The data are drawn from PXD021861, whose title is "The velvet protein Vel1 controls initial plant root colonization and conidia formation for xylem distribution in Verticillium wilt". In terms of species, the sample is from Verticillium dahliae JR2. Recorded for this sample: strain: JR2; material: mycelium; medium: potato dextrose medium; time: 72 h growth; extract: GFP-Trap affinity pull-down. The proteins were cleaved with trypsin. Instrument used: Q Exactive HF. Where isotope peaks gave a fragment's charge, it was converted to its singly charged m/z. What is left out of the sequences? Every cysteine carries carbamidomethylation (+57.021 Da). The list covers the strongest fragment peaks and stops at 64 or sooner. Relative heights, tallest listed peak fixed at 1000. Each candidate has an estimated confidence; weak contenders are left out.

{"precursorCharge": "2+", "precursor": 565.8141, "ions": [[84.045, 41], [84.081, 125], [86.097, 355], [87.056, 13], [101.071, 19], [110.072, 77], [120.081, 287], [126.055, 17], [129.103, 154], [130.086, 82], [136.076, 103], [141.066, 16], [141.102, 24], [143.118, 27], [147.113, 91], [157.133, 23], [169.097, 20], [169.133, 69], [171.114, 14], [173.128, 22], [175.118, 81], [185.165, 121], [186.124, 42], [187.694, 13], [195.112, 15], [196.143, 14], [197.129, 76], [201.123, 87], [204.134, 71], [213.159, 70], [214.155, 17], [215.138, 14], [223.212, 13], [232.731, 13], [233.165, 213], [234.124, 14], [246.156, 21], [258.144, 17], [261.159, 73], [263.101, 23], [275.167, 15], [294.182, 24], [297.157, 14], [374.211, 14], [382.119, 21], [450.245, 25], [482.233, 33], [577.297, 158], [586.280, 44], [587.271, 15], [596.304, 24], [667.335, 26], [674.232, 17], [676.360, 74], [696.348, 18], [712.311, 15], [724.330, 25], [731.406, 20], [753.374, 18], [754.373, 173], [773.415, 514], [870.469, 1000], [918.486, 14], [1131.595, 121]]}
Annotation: 147.113 (y1 +K), 204.134 (y2 +G), 275.167 (y3 +A), 577.297 (y7), 676.360 (y8 +V), 773.415 (y9 +P), 870.469 (y10 +P), 261.159 (b2 +FL), 129.103 (y1-H2O), 130.086 (y1-NH3), 186.124 (y2-H2O), 258.144 (y3-NH3), 233.165 (a2), 169.133 (internal-PV-CO), 195.112 (internal-PP), 197.129 (internal-PV), 294.182 (internal-PPV), 84.081 (immonium K-NH3), 86.097 (immonium L/I), 120.081 (immonium F)
Sequence: FLPPVGSSAAGK (confident, 99%)
Modifications: none; Error: +0.4 ppm; Explained intensity: 69%; Bonds covered: 7 of 11; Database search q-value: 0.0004; Stretches of unproven order: F1-L2, G6-A9